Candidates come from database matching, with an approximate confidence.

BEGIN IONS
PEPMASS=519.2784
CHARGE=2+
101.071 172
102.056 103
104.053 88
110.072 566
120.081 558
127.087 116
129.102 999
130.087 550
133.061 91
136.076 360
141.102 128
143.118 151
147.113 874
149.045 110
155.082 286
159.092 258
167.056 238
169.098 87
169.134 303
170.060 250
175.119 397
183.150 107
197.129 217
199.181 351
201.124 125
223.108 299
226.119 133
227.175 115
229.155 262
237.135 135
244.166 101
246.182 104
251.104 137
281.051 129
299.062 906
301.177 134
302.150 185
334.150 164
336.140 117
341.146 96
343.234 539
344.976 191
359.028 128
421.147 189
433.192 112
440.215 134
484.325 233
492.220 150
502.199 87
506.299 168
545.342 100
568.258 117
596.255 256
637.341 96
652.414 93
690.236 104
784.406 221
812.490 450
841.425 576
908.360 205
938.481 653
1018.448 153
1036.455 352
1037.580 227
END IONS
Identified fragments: y1 147.113; y2 246.182; y3 343.234; y4 506.299; y5 637.341; y6 784.406; y7 841.425; y8 938.481; b2 197.129; y1-H2O 129.102; y1-NH3 130.087; y2-NH3 229.155; a2 169.134; int(PGF) 302.150; int(GFM) 336.140; int(PGFM) 433.192; int(PGFMY) 596.255; imm M 104.053; imm F 120.081; imm Y 136.076
Proposed sequence: VPGFMYPVK (confidence 0.99)
Chemical formula: C51H76N10O11S | Monoisotopic mass: 1036.5416 Da | Explained intensity: 45% | Bond coverage: 8 of 8 | Protein: ATP-dependent RNA helicase DHX30 (DHX30, Q7L2E3) | Residues: 611-619 | Species: Homo sapiens | Order not fixed by the main ion series: none

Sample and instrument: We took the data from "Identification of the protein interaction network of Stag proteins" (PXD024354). Species of origin: Homo sapiens. Experimental condition: strain: HCT116 RAD21-mAID-mClover OsTIR1; material: chromatin-bound protein immunoprecipitate. Digested with trypsin. Spectrometer: Q Exactive. Fragment peaks have been charge-reduced to 1+ wherever their charge could be determined.